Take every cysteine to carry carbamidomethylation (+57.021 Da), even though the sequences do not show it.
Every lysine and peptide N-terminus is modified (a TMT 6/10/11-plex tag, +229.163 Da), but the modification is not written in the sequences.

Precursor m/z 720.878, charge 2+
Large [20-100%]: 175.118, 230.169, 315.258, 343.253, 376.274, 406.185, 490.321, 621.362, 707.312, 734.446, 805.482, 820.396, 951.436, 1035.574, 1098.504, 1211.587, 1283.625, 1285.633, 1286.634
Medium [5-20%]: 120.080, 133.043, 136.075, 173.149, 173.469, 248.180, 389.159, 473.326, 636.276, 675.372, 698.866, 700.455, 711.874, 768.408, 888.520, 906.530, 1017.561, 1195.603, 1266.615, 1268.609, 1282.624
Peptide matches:
#1 LFMLATECAR 99%
Elemental formula: C60[13C]4H106N15[15N]O17S2; Matched intensity: 62%; Cleavages seen: 9 of 9
Peak assignments: imm F at 120.080; imm C(cam) at 133.043; y1+ at 175.118; intact tag at 230.169; a1+ at 315.258; b1+ at 343.253; y3-NH3+ at 389.159; y3+ at 406.185; b2+ at 490.321; b3+ at 621.362; y5+ at 636.276; y6+ at 707.312; prec-H2O++ at 711.874; b4+ at 734.446; b5+ at 805.482; y7+ at 820.396; b6-H2O+ at 888.520; b6+ at 906.530; y8+ at 951.436; b7-H2O+ at 1017.561; b7+ at 1035.574; y9+ at 1098.504; b8+ at 1195.603

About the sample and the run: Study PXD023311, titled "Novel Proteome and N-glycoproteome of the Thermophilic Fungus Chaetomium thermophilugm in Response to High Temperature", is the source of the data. The sample under study is from Thermochaetoides thermophila. Conditions of this sample: strain: CGMCC 3.17990; material: mycelium; medium: CCM medium; time: 3 days growth; temperature: 30, 50 and 55 °C mixed in one TMT set; fraction: 7. The enzyme used for digestion was trypsin. Acquired on Q Exactive Plus with HCD.